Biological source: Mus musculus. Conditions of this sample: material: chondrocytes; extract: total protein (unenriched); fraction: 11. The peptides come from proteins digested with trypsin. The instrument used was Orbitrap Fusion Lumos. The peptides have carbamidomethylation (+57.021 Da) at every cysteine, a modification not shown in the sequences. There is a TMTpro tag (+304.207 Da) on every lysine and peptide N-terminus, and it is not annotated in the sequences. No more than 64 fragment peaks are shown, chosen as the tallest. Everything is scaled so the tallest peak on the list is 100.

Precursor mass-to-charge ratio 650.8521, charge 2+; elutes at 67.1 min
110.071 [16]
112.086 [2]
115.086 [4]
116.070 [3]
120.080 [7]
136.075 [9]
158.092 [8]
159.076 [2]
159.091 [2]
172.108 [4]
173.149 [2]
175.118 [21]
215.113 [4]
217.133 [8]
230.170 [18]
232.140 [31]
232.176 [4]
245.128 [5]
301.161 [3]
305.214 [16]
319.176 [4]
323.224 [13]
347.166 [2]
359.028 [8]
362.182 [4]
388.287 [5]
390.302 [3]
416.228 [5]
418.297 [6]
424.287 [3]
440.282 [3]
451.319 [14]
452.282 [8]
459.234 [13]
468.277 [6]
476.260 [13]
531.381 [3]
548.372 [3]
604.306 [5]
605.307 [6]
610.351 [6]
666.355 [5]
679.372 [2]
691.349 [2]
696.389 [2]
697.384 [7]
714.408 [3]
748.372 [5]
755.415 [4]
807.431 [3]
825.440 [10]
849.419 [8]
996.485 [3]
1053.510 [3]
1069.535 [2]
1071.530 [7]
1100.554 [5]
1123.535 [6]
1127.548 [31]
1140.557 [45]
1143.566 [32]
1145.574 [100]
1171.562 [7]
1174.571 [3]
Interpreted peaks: 112.086 = R-NH3 immonium | 120.080 = F immonium | 158.092 = y1-NH3 | 175.118 = y1 | 215.113 = y2-NH3 | 232.140 = y2 | 305.214 = tag ion | 362.182 = y3-NH3 | 424.287 = a1 | 452.282 = b1 | 459.234 = y4-NH3 | 476.260 = y4 | 610.351 = b3 | 679.372 = b4-H2O | 691.349 = y6 | 697.384 = b4 | 748.372 = y7 | 807.431 = b5-H2O | 825.440 = b5 | 849.419 = y8
Ranking:
- FTGSQPFGR - 99%
Modified residues: only the fixed ones
Chemical formula: C53[13C]7H90N14[15N]2O16
Theoretical neutral mass: 1299.6896 Da
Intensity explained: 29%
Protein match: Thrombospondin-1 (Thbs1, P35441)
Precursor neutral mass: 1299.690 Da
Order not shown by the fragments: P6-F7